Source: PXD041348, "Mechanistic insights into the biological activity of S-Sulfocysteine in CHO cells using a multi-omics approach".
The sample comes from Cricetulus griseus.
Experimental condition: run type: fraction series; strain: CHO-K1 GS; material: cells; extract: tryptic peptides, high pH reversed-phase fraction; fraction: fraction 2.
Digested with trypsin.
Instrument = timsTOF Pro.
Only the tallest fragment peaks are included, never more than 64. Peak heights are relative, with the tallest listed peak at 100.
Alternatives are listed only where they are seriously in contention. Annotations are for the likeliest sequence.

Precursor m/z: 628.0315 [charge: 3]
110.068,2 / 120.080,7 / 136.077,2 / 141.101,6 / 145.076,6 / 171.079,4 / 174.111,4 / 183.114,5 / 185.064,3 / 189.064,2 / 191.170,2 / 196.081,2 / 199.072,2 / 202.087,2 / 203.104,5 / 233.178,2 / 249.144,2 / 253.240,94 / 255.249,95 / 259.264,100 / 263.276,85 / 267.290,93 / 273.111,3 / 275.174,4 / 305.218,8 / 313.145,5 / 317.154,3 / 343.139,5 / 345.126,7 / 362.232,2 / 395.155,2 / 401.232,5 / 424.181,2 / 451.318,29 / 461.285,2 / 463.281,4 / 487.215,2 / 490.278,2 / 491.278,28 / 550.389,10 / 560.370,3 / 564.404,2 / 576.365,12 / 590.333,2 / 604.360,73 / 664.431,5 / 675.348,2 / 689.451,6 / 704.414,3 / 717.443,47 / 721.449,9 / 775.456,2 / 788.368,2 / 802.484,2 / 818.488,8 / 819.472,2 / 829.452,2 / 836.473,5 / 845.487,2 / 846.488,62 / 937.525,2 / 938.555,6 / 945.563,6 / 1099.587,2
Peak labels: 604.360 b3, 846.488 b5, 717.443 b4, 451.318 y1, 491.278 b2, 576.365 a3, 550.389 y2, 721.449 y4, 818.488 a5, 945.563 b6, 689.451 a4, 664.431 y3, 836.473 y5, 463.281 a2, 704.414 y4-17, 362.232 b1, 937.525 y6
Interpretation: (tmtpro)-GELLEVTDGNVK(tmtpro) (99%)
Mods: a TMTpro tag on the N-terminus and a TMTpro tag on K12
Chemical formula: C70[13C]14H142N16[15N]4O27
Theoretical neutral mass: 1881.0704 Da
Explained intensity: 34%
Measured neutral mass: 1881.073 Da